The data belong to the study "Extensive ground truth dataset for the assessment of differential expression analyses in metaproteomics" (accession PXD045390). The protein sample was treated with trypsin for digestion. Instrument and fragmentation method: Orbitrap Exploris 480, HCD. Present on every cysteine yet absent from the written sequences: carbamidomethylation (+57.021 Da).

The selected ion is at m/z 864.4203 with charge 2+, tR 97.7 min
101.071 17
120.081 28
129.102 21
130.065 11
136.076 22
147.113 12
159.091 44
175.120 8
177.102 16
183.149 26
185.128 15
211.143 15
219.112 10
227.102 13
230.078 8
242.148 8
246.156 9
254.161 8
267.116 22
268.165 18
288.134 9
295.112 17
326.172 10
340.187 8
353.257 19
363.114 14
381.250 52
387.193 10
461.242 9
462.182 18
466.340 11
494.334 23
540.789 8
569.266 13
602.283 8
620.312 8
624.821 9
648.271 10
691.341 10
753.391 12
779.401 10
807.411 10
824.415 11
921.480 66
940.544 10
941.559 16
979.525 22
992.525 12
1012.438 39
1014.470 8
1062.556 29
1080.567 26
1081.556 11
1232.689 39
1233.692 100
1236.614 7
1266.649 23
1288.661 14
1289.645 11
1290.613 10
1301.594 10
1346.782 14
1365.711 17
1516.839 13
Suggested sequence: PRPELADTVTWVGGDD (probable, 85%); alternatively something else (outside chance, 15%)
Modifications: none
Precursor error: +5.7 ppm
Intensity explained: 22%
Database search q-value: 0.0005
Measured neutral mass: 1726.826 Da
Explained peaks:
101.071 17 unassigned
120.081 28 unassigned
129.102 21 unassigned
130.065 11 unassigned
136.076 22 unassigned
147.113 12 unassigned
159.091 44 immonium W
175.120 8 unassigned
177.102 16 unassigned
183.149 26 unassigned
185.128 15 unassigned
211.143 15 unassigned
219.112 10 unassigned
227.102 13 unassigned
230.078 8 internal GGD
242.148 8 unassigned
246.156 9 unassigned
254.161 8 b2
267.116 22 unassigned
268.165 18 unassigned
288.134 9 unassigned
295.112 17 unassigned
326.172 10 unassigned
340.187 8 internal PEL
353.257 19 unassigned
363.114 14 y4
381.250 52 unassigned
387.193 10 unassigned
461.242 9 unassigned
462.182 18 y5
466.340 11 unassigned
494.334 23 unassigned
540.789 8 b10++
569.266 13 unassigned
602.283 8 unassigned
620.312 8 unassigned
624.821 9 b11-H2O++
648.271 10 y6
691.341 10 unassigned
753.391 12 unassigned
779.401 10 b7
807.411 10 unassigned
824.415 11 unassigned
921.480 66 unassigned
940.544 10 unassigned
941.559 16 unassigned
979.525 22 b9
992.525 12 unassigned
1012.438 39 unassigned
1014.470 8 unassigned
1062.556 29 b10-H2O
1080.567 26 b10
1081.556 11 unassigned
1232.689 39 unassigned
1233.692 100 unassigned
1236.614 7 unassigned
1266.649 23 b11
1288.661 14 unassigned
1289.645 11 unassigned
1290.613 10 unassigned
1301.594 10 unassigned
1346.782 14 unassigned
1365.711 17 b12
1516.839 13 unassigned